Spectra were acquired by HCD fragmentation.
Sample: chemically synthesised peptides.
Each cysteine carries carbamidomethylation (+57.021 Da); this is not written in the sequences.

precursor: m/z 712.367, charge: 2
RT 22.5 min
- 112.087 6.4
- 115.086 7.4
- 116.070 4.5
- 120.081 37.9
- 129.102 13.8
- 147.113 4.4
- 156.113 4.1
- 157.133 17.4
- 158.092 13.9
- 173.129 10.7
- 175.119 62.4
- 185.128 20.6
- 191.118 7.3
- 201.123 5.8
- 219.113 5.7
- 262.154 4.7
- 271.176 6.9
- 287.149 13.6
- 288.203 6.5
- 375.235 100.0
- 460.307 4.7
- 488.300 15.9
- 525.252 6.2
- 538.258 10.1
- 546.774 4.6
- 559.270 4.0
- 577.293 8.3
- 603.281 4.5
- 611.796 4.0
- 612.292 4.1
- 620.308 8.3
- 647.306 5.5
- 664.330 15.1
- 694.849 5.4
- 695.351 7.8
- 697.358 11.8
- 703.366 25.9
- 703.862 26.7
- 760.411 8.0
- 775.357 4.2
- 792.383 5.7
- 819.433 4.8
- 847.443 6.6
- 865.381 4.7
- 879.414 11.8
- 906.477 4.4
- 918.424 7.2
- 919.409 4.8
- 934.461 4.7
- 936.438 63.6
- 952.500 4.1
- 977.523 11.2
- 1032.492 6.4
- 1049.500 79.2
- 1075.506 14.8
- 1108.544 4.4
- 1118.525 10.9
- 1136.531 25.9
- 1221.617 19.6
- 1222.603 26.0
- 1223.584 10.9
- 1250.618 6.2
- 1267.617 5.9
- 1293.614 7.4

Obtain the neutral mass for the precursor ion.
From (m/z − 1.00728) × 2 we get 1422.719 Da.

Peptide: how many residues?
The peptide has 13 residues.

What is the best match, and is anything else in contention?
- LAFRGSQSSDSIR, almost certain

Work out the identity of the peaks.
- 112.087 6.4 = R-NH3 immonium
- 115.086 7.4 = n/a
- 116.070 4.5 = n/a
- 120.081 37.9 = F immonium
- 129.102 13.8 = n/a
- 147.113 4.4 = n/a
- 156.113 4.1 = n/a
- 157.133 17.4 = a2+
- 158.092 13.9 = y1-NH3+
- 173.129 10.7 = internal-SI-CO
- 175.119 62.4 = y1+
- 185.128 20.6 = b2+
- 191.118 7.3 = internal-AF-CO
- 201.123 5.8 = internal-SI
- 219.113 5.7 = internal-AF
- 262.154 4.7 = n/a
- 271.176 6.9 = y2-NH3+
- 287.149 13.6 = n/a
- 288.203 6.5 = y2+
- 375.235 100.0 = y3+
- 460.307 4.7 = a4+
- 488.300 15.9 = b4+
- 525.252 6.2 = b10++
- 538.258 10.1 = y10-NH3++
- 546.774 4.6 = y10++
- 559.270 4.0 = n/a
- 577.293 8.3 = y5+
- 603.281 4.5 = n/a
- 611.796 4.0 = y11-NH3++
- 612.292 4.1 = y11-NH3++ M+1
- 620.308 8.3 = y11++
- 647.306 5.5 = y6-NH3+
- 664.330 15.1 = y6+
- 694.849 5.4 = n/a
- 695.351 7.8 = n/a
- 697.358 11.8 = n/a
- 703.366 25.9 = precursor-H2O++
- 703.862 26.7 = precursor-NH3++
- 760.411 8.0 = b7+
- 775.357 4.2 = y7-NH3+
- 792.383 5.7 = y7+
- 819.433 4.8 = n/a
- 847.443 6.6 = b8+
- 865.381 4.7 = n/a
- 879.414 11.8 = y8+
- 906.477 4.4 = n/a
- 918.424 7.2 = y9-H2O+
- 919.409 4.8 = y9-NH3+
- 934.461 4.7 = n/a
- 936.438 63.6 = y9+
- 952.500 4.1 = n/a
- 977.523 11.2 = n/a
- 1032.492 6.4 = n/a
- 1049.500 79.2 = b10+
- 1075.506 14.8 = y10-NH3+
- 1108.544 4.4 = a11+
- 1118.525 10.9 = b11-H2O+
- 1136.531 25.9 = b11+
- 1221.617 19.6 = n/a
- 1222.603 26.0 = n/a
- 1223.584 10.9 = n/a
- 1250.618 6.2 = n/a
- 1267.617 5.9 = n/a
- 1293.614 7.4 = y12-NH3+

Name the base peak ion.
You are looking at y3+ at m/z 375.235, which corresponds to the last 3 residues (SIR), charge 1+.